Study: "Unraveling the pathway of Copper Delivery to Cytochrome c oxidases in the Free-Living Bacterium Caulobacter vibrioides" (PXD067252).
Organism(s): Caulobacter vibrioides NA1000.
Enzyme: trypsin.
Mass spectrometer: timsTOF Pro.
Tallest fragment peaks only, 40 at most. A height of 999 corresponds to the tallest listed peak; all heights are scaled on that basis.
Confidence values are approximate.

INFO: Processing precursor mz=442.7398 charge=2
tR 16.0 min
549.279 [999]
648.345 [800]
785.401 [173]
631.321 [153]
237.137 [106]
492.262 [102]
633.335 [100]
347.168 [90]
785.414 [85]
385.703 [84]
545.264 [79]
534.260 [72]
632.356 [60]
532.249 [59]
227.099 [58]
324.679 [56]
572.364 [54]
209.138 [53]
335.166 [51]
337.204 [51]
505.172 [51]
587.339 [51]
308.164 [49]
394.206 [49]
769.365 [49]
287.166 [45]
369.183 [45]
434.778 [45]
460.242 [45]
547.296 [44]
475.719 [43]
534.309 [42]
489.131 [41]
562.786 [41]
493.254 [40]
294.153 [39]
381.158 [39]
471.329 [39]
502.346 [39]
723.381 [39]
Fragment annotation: a2 = 209.138, b2 = 237.137, y6 2+ = 324.679, y4 = 492.262, y5-NH3 = 532.249, b6 = 547.296, y5 = 549.279, y6-NH3 = 631.321, y6 = 648.345, y7 = 785.401
Peptide: VHVGPGYR [0.99]
Mods: none
Calculated mass: 883.4664 Da
Explained intensity: 61%
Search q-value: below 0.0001
From protein: Toxin protein higB (higB, A0A0H3CE12)
Organism: Caulobacter vibrioides